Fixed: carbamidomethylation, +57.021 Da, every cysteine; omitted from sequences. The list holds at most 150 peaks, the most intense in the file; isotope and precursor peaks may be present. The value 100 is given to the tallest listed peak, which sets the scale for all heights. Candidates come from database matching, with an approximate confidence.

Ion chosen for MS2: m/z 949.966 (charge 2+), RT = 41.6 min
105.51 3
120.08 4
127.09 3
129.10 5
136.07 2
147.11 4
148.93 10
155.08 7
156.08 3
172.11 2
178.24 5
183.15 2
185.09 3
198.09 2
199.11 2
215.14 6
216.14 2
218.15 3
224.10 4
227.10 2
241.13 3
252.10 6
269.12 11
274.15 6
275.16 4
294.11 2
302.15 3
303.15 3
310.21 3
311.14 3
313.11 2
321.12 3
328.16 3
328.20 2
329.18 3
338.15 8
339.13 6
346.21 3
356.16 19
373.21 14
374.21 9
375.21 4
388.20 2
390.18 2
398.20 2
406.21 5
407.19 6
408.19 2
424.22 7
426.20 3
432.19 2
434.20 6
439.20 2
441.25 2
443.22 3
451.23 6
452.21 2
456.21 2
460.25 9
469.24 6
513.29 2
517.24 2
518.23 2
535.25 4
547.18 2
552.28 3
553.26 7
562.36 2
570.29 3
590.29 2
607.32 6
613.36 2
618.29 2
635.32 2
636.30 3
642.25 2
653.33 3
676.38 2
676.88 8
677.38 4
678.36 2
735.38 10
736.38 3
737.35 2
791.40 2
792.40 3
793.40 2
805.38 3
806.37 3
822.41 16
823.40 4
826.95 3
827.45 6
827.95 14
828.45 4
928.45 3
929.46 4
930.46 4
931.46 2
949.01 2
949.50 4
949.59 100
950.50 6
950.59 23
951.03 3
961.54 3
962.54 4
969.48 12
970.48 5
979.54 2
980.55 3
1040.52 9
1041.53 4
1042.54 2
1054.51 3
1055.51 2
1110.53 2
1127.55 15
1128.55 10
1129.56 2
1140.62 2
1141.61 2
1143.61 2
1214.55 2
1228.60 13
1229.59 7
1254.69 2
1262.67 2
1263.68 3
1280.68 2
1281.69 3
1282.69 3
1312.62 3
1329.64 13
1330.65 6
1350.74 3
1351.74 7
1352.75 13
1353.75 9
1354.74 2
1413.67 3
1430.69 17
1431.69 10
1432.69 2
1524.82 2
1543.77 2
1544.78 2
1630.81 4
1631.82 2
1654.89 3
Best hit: (+26.02)-QNSITTTSAFSGAFNQAK (prob. 0.85)
Modifications: an acetaldehyde adduct on the N-terminus; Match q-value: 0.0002; Taxon: Prevotella intermedia; Order not fixed by the main ion series: none
Fragment assignments:
120.08 → F immonium
127.09 → a1+
129.10 → y1-H2O+
147.11 → y1+
155.08 → b1+
215.14 → internal IT
216.14 → internal IT iso1
218.15 → y2+
241.13 → a2+
252.10 → b2-NH3+
269.12 → b2+
328.16 → a3+
328.20 → y3-H2O+
329.18 → y3-NH3+
338.15 → b3-H2O+
339.13 → b3-NH3+
346.21 → y3+
356.16 → b3+
390.18 → internal FNQ
407.19 → internal TSAF
441.25 → a4+
443.22 → y4-NH3+
451.23 → b4-H2O+
452.21 → b4-NH3+
460.25 → y4+
469.24 → b4+
552.28 → b5-H2O+
553.26 → b5-NH3+
570.29 → b5+
590.29 → y5-NH3+
607.32 → y5+
653.33 → b6-H2O+
678.36 → y6+
735.38 → y7+
736.38 → y7+ iso1
805.38 → y8-NH3+
822.41 → y8+
969.48 → y9+
970.48 → y9+ iso1
1040.52 → y10+
1041.53 → y10+ iso1
1110.53 → y11-NH3+
1127.55 → y11+
1128.55 → y11+ iso1
1129.56 → y11+ iso2
1228.60 → y12+
1229.59 → y12+ iso1
1312.62 → y13-NH3+
1329.64 → y13+
1330.65 → y13+ iso1
1413.67 → y14-NH3+
1430.69 → y14+
1431.69 → y14+ iso1
1432.69 → y14+ iso2
1543.77 → y15+
1544.78 → y15+ iso1
1630.81 → y16+
1631.82 → y16+ iso1

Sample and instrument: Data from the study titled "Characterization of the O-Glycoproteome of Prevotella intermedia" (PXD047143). Organism: Prevotella intermedia ATCC 25611 = DSM 20706. Recorded for this sample: strain: ATCC 25611. For digestion, trypsin was used. Instrument: Orbitrap Fusion Lumos; fragmentation: HCD.